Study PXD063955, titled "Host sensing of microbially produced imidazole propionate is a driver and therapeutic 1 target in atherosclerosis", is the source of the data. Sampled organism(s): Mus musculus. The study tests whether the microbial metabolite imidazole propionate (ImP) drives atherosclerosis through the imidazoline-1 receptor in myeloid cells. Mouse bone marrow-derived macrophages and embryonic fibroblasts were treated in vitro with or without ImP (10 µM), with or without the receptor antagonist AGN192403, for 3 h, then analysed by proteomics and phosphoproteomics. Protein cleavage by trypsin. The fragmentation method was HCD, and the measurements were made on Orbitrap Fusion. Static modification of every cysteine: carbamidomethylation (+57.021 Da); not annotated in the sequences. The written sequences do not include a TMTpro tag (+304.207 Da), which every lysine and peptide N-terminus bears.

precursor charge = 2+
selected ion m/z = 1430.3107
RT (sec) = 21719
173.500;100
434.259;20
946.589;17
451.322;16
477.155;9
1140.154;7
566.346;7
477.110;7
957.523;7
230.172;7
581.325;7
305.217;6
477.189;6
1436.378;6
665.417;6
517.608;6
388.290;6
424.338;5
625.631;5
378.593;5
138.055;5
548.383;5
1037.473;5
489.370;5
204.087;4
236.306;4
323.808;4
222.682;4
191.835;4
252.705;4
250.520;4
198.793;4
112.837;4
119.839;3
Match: EFPGFLENQKDPLAVDK
Confidence in the match: high
Mods: only the fixed ones | Chemical formula: C113[13C]21H210N24[15N]6O37 | Calculated monoisotopic mass: 2858.6000 Da | Error: +2.4 ppm | Intensity explained: 30% | Cleavages seen: 6 of 16 | Source protein: Protein S100-A10 (S100a10, P08207) | Residues: 38-54 | Organism: Mus musculus
Peaks accounted for: 434.26 = b1, 946.59 = y6, 451.32 = y1, 1140.15 = y15^2+, 566.35 = y2, 957.52 = b11^2+, 581.33 = b2, 305.22 = tag ion, 665.42 = y3